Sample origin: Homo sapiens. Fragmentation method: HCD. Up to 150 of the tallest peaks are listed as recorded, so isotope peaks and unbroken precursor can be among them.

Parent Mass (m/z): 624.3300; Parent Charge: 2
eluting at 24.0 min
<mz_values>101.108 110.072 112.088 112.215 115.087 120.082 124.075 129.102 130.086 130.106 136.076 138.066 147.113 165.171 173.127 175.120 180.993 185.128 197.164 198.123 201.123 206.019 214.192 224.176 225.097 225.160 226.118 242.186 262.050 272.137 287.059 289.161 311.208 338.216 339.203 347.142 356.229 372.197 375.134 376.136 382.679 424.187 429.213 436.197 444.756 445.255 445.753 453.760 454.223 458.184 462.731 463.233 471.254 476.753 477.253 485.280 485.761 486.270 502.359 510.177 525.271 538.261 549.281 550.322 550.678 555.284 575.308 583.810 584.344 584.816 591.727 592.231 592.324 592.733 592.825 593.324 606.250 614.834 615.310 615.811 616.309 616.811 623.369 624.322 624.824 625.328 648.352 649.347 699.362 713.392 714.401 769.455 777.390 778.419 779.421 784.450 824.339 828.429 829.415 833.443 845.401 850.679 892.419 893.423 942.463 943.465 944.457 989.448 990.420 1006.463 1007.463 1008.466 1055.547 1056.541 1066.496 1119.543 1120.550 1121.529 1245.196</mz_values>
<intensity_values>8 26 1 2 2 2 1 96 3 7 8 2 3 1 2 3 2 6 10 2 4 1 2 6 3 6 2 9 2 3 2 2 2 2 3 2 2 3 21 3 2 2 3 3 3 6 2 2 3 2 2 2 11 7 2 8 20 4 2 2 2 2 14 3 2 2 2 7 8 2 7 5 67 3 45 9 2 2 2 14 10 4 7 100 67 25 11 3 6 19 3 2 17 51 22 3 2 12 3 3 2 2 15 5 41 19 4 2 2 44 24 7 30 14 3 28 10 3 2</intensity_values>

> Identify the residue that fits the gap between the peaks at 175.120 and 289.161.
They sit 114.041 apart, and that matches asparagine (N) (residue mass 114.043).

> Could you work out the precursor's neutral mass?
Subtract 1.00728 from the m/z and multiply the result by 2: 1246.645 Da.

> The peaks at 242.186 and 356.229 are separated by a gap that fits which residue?
The two peaks differ by 114.043; this matches asparagine (N), residue mass 114.043.

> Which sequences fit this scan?
KLNDEVIM(ox)NR
Conf.: 90%

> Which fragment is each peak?
a1 at 101.108, R-NH3 immonium at 112.088, y1 at 175.120, a2 at 214.192, b2-H2O at 224.176, b2-NH3 at 225.160, b2 at 242.186, y2-NH3 at 272.137, y2 at 289.161, b3-H2O at 338.216, b3-NH3 at 339.203, b3 at 356.229, y3-CH4SO at 372.197, y3 at 436.197, b4-NH3 at 454.223, int. NDEV at 458.184, b4 at 471.254, y4-CH4SO at 485.280, y4 at 549.281, parent-CH4SO 2+ at 592.324, parent-CH4SO 2+ iso1 at 592.825, parent-CH4SO 2+ iso2 at 593.324, parent-NH3 2+ at 615.811, parent-NH3 2+ iso1 at 616.309, parent-NH3 2+ iso2 at 616.811, parent 2+ at 624.322, parent 2+ iso1 at 624.824, parent 2+ iso2 at 625.328, y5 at 648.352, b6 at 699.362, y6-CH4SO at 713.392, y6-CH4SO iso1 at 714.401, y6 at 777.390, y7 at 892.419, y7 iso1 at 893.423, b8-NH3 at 942.463, b8-NH3 iso1 at 943.465, y8 at 1006.463, y8 iso1 at 1007.463, y8 iso2 at 1008.466, y9-CH4SO at 1055.547, y9 at 1119.543, y9 iso1 at 1120.550

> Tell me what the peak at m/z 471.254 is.
The peak at m/z 471.254 belongs to b4, i.e. the first 4 residues (KLND), charge 1+.

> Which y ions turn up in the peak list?
y1, y2, y3, y4, y5, y6, y7, y8 and y9.

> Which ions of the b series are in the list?
b2, b3, b4 and b6.

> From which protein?
Integrin alpha-9 (ITGA9, Q13797), residues 233 to 242.